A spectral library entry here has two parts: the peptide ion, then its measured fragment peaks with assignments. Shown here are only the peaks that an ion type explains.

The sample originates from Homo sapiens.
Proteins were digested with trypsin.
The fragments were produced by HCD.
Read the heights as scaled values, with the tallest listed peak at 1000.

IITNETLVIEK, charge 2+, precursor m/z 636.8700
BEGIN PEAKS
(199.1809) 1000 "a2"
(1046.5748) 545 "y9"
(215.1394) 503 "internal IT"
(243.1342) 295 "internal IE"
(227.1759) 288 "b2"
(147.1131) 283 "y1"
(258.1446) 215 "y2-H2O"
(129.1026) 165 "y1-H2O"
(389.2393) 145 "y3"
(130.0865) 130 "y1-NH3"
(945.5327) 113 "y8"
(488.3102) 108 "y4"
(216.0980) 95 "internal TN"
(831.4808) 93 "y7"
(702.4413) 85 "y6"
(276.1555) 68 "y2"
(601.3917) 67 "y5"
(345.1425) 36 "internal TNE"
(446.1898) 34 "internal TNET"
(328.2241) 29 "b3"
(1159.6522) 27 "y10"
(198.0879) 26 "internal TN-H2O"
(458.2235) 25 "internal ITNE"
(197.1290) 23 "internal IT-H2O"
END PEAKS
Estimated confidence: strong

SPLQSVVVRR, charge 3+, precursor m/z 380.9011
BEGIN PEAKS
(478.8039) 1000 "y8²⁺"
(86.0971) 725 "immonium L/I"
(422.2616) 606 "y7²⁺"
(351.8888) 489 "y9³⁺"
(157.0971) 286 "a2"
(175.1189) 280 "y1"
(527.3309) 188 "y9²⁺"
(358.2320) 178 "y6²⁺"
(183.1492) 168 "internal PL-CO"
(185.0921) 140 "b2"
(413.2585) 109 "y3-NH3"
(101.0715) 82 "immonium Q"
(84.0451) 57 "immonium Q-NH3"
(698.4319) 53 "y6-NH3"
(211.1439) 52 "internal PL"
(715.4566) 46 "y6"
(112.0871) 42 "immonium R-NH3"
(512.3344) 41 "y4-NH3"
(280.1644) 35 "b3-H2O"
END PEAKS
Estimated confidence: very strong

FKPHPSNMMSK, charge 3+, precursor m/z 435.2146
BEGIN PEAKS
(129.1026) 1000 "y1-H2O"
(794.3546) 442 "y7"
(120.0812) 336 "immonium F"
(110.0718) 265 "immonium H"
(147.1132) 109 "y1"
(130.0867) 96 "y1-NH3"
(234.1456) 89 "y2"
(697.3030) 76 "y6"
(510.2837) 60 "b4"
(430.1776) 47 "internal PSNM"
(299.1358) 47 "internal PSN"
(276.1709) 42 "b2"
(216.1349) 39 "y2-H2O"
(610.2651) 24 "y5"
(365.1848) 21 "y3"
(363.2125) 21 "internal KPH"
(776.3458) 20 "y7-H2O"
(259.1437) 14 "b2-NH3"
(333.1219) 12 "internal SNM"
(648.2535) 12 "internal PSNMMS"
END PEAKS
Estimated confidence: very strong